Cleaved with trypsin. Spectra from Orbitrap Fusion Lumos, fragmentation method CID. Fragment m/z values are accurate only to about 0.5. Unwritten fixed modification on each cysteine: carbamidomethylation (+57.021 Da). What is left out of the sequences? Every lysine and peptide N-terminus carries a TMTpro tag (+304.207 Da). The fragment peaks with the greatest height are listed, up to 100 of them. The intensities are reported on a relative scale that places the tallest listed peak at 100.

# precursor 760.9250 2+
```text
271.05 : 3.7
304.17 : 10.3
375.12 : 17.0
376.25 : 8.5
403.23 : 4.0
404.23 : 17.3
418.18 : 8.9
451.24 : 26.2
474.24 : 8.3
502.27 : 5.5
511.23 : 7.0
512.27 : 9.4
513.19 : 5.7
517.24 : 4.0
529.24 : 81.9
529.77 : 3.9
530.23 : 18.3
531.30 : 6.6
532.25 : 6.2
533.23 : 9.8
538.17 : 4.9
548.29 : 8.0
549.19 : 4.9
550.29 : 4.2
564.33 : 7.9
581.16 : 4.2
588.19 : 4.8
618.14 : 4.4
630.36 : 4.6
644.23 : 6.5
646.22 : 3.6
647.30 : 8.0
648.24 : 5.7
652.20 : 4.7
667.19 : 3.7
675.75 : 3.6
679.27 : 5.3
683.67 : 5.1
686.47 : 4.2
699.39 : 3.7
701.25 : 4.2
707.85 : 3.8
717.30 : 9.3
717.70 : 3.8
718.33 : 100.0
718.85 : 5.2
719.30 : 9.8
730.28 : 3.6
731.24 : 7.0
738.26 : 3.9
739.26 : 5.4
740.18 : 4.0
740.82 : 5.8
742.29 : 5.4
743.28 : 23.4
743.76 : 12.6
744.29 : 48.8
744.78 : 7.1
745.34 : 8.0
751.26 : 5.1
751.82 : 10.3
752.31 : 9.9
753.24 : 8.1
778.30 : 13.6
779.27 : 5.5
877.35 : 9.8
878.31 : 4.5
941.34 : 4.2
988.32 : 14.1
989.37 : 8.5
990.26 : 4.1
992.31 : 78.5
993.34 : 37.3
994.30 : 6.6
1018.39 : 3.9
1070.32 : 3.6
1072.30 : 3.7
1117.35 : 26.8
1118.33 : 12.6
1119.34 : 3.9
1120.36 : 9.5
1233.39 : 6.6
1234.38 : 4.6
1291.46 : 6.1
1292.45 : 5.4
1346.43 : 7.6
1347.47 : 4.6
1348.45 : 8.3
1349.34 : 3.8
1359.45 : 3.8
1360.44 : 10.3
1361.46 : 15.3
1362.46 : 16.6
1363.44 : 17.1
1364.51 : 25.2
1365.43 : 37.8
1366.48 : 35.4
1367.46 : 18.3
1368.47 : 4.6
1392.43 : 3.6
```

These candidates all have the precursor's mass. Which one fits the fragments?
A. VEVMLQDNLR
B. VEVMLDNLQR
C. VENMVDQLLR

Answer: C (VENMVDQLLR).

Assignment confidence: very strong
What each peak is: 271.05: y2-NH3, 404.23: b1, 511.23: y4-H2O, 512.27: y4-NH3, 529.24: y4, 533.23: b2, 630.36: b3-NH3, 644.23: y5, 647.30: b3, 743.28: y6, 751.82: parent-H2O++, 778.30: b4, 779.27: b4 M+1, 877.35: b5, 878.31: b5 M+1, 988.32: y8, 989.37: y8 M+1, 992.31: b6, 993.34: b6 M+1, 1117.35: y9, 1118.33: y9 M+1, 1120.36: b7, 1233.39: b8, 1234.38: b8 M+1